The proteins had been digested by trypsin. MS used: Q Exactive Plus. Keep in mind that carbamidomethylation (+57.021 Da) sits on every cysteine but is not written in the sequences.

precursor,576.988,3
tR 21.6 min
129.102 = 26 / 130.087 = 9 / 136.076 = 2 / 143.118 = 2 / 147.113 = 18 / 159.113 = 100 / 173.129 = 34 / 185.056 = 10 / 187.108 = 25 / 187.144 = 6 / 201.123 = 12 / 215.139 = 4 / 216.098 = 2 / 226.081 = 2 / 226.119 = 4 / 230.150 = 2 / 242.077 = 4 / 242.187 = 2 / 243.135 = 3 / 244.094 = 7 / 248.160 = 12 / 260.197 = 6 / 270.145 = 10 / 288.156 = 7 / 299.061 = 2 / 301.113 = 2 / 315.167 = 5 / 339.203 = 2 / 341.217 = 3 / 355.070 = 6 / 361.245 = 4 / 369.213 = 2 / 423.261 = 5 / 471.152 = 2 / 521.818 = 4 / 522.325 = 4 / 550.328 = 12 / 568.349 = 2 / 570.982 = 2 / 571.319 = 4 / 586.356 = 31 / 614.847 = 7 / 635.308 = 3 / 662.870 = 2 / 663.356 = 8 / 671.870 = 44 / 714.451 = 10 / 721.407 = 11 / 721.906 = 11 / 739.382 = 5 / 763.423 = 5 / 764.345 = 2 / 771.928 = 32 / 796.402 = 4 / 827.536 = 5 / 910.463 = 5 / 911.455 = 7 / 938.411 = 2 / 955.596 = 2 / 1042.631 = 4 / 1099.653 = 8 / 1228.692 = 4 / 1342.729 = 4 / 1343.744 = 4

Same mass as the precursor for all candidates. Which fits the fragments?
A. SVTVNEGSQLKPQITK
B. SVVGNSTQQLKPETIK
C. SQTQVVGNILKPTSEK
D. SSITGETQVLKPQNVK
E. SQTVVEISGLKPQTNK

(A)

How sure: 99%
Annotated peaks: 129.102 -> y1-H2O | 130.087 -> y1-NH3 | 147.113 -> y1 | 159.113 -> a2 | 173.129 -> int. VT-CO | 187.108 -> b2 | 187.144 -> int. IT-CO | 201.123 -> int. VT | 215.139 -> int. IT | 216.098 -> int. SQ | 226.081 -> int. NE-H2O | 226.119 -> int. PQ | 230.150 -> y2-H2O | 242.187 -> int. LK | 244.094 -> int. NE | 248.160 -> y2 | 270.145 -> b3-H2O | 288.156 -> b3 | 301.113 -> int. NEG | 315.167 -> int. TVN | 339.203 -> int. PQI | 361.245 -> y3 | 369.213 -> b4-H2O | 521.818 -> y9²⁺ | 522.325 -> y9²⁺ iso1 | 550.328 -> y10²⁺ | 568.349 -> y5-H2O | 570.982 -> prec-H2O³⁺ | 571.319 -> prec-NH3³⁺ | 586.356 -> y5 | 614.847 -> y11²⁺ | 662.870 -> y12-H2O²⁺ | 663.356 -> y12-NH3²⁺ | 671.870 -> y12²⁺ | 714.451 -> y6 | 721.407 -> y13²⁺ | 721.906 -> y13²⁺ iso1 | 763.423 -> y14-NH3²⁺ | 771.928 -> y14²⁺ | 827.536 -> y7 | 955.596 -> y8 | 1042.631 -> y9 | 1099.653 -> y10 | 1228.692 -> y11 | 1342.729 -> y12 | 1343.744 -> y12 iso1